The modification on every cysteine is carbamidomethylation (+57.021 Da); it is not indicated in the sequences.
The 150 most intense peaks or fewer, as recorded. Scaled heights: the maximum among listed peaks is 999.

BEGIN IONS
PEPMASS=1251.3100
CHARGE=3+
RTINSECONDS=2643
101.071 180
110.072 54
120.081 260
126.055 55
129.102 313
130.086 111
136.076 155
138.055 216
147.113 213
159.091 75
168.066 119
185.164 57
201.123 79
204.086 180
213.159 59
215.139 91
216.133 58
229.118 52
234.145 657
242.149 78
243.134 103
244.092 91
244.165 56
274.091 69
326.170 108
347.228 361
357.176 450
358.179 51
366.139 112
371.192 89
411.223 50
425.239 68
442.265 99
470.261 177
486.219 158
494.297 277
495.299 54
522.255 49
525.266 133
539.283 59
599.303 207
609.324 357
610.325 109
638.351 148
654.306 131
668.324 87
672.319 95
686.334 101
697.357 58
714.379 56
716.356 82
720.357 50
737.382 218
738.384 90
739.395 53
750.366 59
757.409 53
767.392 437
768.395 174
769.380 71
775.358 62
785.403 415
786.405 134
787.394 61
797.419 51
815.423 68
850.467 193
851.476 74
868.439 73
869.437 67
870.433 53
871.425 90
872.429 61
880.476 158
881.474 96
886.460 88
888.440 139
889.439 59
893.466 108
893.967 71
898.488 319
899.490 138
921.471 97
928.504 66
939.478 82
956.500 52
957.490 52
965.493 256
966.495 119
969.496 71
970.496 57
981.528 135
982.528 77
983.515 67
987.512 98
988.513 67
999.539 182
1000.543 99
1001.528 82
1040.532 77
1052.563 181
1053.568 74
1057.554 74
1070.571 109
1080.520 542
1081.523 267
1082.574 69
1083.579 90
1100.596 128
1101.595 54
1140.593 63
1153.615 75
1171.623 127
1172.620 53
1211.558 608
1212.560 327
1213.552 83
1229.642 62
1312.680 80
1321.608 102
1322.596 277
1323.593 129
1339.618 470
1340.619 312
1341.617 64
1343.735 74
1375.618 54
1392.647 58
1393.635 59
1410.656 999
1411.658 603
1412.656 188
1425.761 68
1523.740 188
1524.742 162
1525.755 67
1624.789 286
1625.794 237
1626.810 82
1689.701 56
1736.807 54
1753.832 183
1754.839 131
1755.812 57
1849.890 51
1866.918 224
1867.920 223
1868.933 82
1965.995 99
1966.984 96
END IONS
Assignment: LDQIESVITATSANTQLVLETLAQMDDLQDFLSK isolated at M+1
Reliability: fairly high
Cleavages seen: 27 of 33
From protein: Inter-alpha-trypsin inhibitor heavy chain H2 (ITIH2, P19823)
Position in protein: 538-571
Measured neutral mass: 3750.908 Da (M+1 peak)
Order not fixed by the main ion series: L1-D2, S12-L17
Ions assigned: y1 147.11; y2 234.15; y3 347.23; y4 494.30; y5 609.32; y6 737.38; y7 850.47; y8 965.49; y9 1080.52; y10 1211.56; y11 1339.62; y12 1410.66; y13 1523.74; y14 1624.79; y15 1753.83; y16 1866.92; y17 1966.00; b2 229.12; b3 357.18; b4 470.26; b5 599.30; b6 686.33; b7 785.40; b8 898.49; b9 999.54; b10 1070.57; b11 1171.62; y1-H2O 129.10; y1-NH3 130.09; y2-H2O 216.13; y6-NH3 720.36; y11-H2O 1321.61; y11-NH3 1322.60; y12-H2O 1392.65; y12-NH3 1393.64; y15-NH3 1736.81; y16-NH3 1849.89; b6-H2O 668.32; b7-H2O 767.39; b8-H2O 880.48; b9-H2O 981.53; b10-H2O 1052.56; b11-H2O 1153.62; a2 201.12; a4 442.27; a7 757.41; VI-CO internal 185.16; VI internal 213.16; IT internal 215.14; QI internal 242.15; IE internal 243.13; DQ internal 244.09; QIE internal 371.19; DQIE internal 486.22; imm. Q 101.07; imm. F 120.08; b3 isotope 358.18; y4 isotope 495.30; y5 isotope 610.33; y6 isotope 738.38; b7-H2O isotope 768.40; b7 isotope 786.41; y7 isotope 851.48; b8-H2O isotope 881.47; b8 isotope 899.49; y8 isotope 966.50; b9-H2O isotope 982.53; b9 isotope 1000.54; b10-H2O isotope 1053.57; y9 isotope 1081.52; b11 isotope 1172.62; y10 isotope 1212.56; y11-NH3 isotope 1323.59; y11 isotope 1340.62; y11 2nd isotope 1341.62; y12 isotope 1411.66; y12 2nd isotope 1412.66; y13 isotope 1524.74; y13 2nd isotope 1525.76; y14 isotope 1625.79; y14 2nd isotope 1626.81; y15 isotope 1754.84; y16 isotope 1867.92; y16 2nd isotope 1868.93; y17 isotope 1966.98

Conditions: Taxon: Homo sapiens. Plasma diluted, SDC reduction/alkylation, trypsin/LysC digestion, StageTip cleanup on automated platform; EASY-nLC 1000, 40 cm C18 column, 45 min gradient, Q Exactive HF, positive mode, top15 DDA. Experimental condition: material: blood plasma; clinical group: obesity; extract: undepleted plasma digest. Protease used: trypsin. Fragmentation was done with HCD.